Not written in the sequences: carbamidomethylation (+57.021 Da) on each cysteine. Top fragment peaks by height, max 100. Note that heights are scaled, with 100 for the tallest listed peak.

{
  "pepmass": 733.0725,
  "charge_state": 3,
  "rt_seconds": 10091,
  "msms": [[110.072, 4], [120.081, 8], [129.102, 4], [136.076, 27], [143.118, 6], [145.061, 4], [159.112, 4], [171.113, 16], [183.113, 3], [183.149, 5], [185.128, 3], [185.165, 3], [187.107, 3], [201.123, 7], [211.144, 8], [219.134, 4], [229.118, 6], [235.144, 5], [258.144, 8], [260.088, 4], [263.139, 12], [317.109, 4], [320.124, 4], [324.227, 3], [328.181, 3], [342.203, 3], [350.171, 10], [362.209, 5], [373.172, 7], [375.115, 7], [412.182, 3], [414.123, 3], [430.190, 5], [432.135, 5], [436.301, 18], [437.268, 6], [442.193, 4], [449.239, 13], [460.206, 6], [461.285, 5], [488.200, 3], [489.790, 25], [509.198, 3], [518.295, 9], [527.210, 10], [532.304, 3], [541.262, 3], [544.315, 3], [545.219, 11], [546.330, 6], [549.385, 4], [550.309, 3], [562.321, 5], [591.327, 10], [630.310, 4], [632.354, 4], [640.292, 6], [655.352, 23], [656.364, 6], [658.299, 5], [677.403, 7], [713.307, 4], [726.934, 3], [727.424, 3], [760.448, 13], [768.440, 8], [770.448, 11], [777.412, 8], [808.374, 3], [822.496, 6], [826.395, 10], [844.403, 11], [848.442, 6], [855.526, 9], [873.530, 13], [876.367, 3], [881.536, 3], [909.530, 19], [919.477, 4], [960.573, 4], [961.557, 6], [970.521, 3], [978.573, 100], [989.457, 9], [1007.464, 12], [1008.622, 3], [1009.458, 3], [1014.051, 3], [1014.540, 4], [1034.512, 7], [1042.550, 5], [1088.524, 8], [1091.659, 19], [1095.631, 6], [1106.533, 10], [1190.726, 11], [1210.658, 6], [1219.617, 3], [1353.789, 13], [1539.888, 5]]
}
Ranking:
1. LGSGDDISVYVIPLIHGNKLS, high
Theoretical neutral mass: 2196.1790 Da | Precursor error: +7.6 ppm | Bond coverage: 16 of 20 | Source protein: Protein phosphatase 1H (PPM1H, Q9ULR3) | Protein's organism: Homo sapiens | Neutral mass: 2196.196 Da | Residues the ladder does not order: G4-D5, G17-K19, L20-S21
Peaks accounted for:
- 219.13: y2
- 518.30: y5
- 655.35: y6
- 328.18: y6^2
- 768.44: y7
- 881.54: y8
- 978.57: y9
- 489.79: y9^2
- 1091.66: y10
- 546.33: y10^2
- 1190.73: y11
- 1353.79: y12
- 677.40: y12^2
- 726.93: y13^2
- 1539.89: y14
- 770.45: y14^2
- 970.52: y18^2
- 1014.05: y19^2
- 1042.55: y20^2
- 171.11: b2
- 258.14: b3
- 430.19: b5
- 545.22: b6
- 658.30: b7
- 844.40: b9
- 1007.46: b10
- 1106.53: b11
- 1219.62: b12
- 201.12: y2-18
- 960.57: y9-18
- 961.56: y9-17
- 412.18: b5-18
- 527.21: b6-18
- 640.29: b7-18
- 826.40: b9-18
- 989.46: b10-18
- 1088.52: b11-18
- 143.12: a2
- 630.31: a7
- 145.06: GS internal
- 159.11: SV-28 internal
- 183.15: IP-28 internal
- 187.11: SV internal
- 211.14: IP internal
- 229.12: DI internal
- 235.14: VY-28 internal
- 260.09: SGD internal
- 263.14: VY internal
- 317.11: GSGD internal
- 324.23: IPL internal
- 350.17: SVY internal
- 362.21: VYV internal
- 375.12: SGDD internal
- 449.24: SVYV internal
- 461.29: PLIH internal
- 632.35: PLIHGN internal
- 110.07: immonium H
- 136.08: immonium Y

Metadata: Organism: Homo sapiens. The sample: material: prostate tissue, FFPE radical prostatectomy; extract: whole cell protein extract, FASP digest; method: super-SILAC spike-in, SAX fractionation, Q Exactive. MS/MS fragmentation: HCD.